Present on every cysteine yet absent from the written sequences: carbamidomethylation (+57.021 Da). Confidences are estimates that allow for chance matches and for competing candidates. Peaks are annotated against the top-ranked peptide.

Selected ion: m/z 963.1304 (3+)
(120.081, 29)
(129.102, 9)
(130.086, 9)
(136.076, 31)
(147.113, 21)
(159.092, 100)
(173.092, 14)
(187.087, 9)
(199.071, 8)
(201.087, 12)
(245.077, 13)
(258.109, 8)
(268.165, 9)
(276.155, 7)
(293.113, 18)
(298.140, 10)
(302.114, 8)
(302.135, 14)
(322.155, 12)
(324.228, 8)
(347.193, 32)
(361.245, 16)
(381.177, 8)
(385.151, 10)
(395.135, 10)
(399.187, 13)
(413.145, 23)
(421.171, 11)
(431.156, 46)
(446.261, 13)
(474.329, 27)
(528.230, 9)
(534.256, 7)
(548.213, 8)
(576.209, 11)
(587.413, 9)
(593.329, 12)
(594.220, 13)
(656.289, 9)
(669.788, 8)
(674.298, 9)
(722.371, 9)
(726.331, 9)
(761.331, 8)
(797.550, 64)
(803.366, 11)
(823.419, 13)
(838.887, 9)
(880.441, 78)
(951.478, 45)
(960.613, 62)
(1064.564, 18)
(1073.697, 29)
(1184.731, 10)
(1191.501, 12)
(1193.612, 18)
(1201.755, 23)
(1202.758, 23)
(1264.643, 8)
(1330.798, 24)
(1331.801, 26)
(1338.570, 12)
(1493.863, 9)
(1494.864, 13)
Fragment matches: 147.11 y1 | 276.16 y2 | 347.19 y3 | 446.26 y4 | 593.33 y5 | 722.37 y6 | 823.42 y7 | 880.44 y8 | 951.48 y9 | 1064.56 y10 | 1193.61 y11 | 1264.64 y12 | 674.30 b6 | 761.33 b7 | 1191.50 b11 | 1338.57 b12 | 129.10 y1-H2O | 130.09 y1-NH3 | 199.07 b2-H2O | 298.14 b3-H2O | 399.19 b4-H2O | 528.23 b5-H2O | 656.29 b6-H2O | 302.14 internal TAE | 120.08 imm(F)
Peptide: Q[Deamidated]SVTEQSSLDDFLATAELAGTEFVAEK, 0.90 or QSVTEQ[Deamidated]SSLDDFLATAELAGTEFVAEK, 0.10
Chemical formula: C125H195N29O49
Monoisotopic mass: 2886.3658 Da
Precursor mass error: +1.2 ppm
Bond coverage: 16 of 26
Protein: Large subunit GTPase 1 homolog (LSG1, Q9H089)
Residues: 51-77
Species: Homo sapiens
Observed mass: 2886.369 Da
Order taken from the database: Q1-Q6, S8-D11, L13-T15
Probable second peptide in the scan: EDWYEQLYPLILTLK [z=2] - 245.08 b2 | 361.25 y3 | 431.16 b3 | 474.33 y4 | 587.41 y5 | 594.22 b4 | 797.55 y7 | 960.61 y8 | 1073.70 y9 | 1201.76 y10 | 1330.80 y11 | 1493.86 y12

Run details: The sample material stems from Homo sapiens. Recorded for this sample: material: bladder tissue; method: LC-MS/MS, Q Exactive HF. Fragmentation method: HCD.